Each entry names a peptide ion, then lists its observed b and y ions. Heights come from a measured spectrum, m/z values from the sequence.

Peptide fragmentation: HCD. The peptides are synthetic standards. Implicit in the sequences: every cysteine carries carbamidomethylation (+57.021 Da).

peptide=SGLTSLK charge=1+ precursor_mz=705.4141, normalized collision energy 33
145.061 4 b2+
147.113 45 y1+
258.145 50 b3+
260.197 52 y2+
347.229 100 y3+
359.193 57 b4+
446.225 37 b5+
448.277 80 y4+
559.309 16 b6+
561.361 17 y5+
618.382 9 y6+

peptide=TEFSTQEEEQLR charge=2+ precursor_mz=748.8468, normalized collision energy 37
175.119 36 y1+
231.098 100 b2+
288.203 13 y2+
378.166 8 b3+
416.262 21 y3+
465.198 2 b4+
545.304 26 y4+
674.347 38 y5+
803.389 46 y6+
931.448 27 y7+
1032.496 37 y8+
1119.528 53 y9+
1266.596 29 y10+

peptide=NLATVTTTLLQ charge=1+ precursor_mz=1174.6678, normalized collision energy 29
147.076 26 y1+
228.134 79 b2+
260.160 67 y2+
299.171 66 b3+
373.245 19 y3+
400.219 100 b4+
474.292 28 y4+
499.287 62 b5+
575.340 26 y5+
600.335 78 b6+
676.388 62 y6+
701.383 34 b7+
775.456 57 y7+
802.430 36 b8+
876.504 41 y8+
915.515 55 b9+
947.541 22 y9+
1028.599 41 b10+

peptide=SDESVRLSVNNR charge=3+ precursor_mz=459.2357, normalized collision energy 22
203.066 23 b2+
332.109 4 b3+
337.659 2 b6++
403.205 5 y3+
429.749 5 y7++
479.283 11 y8++
502.273 4 y4+
522.799 43 y9++
587.320 100 y10++
589.305 3 y5+
644.834 24 y11++
702.389 2 y6+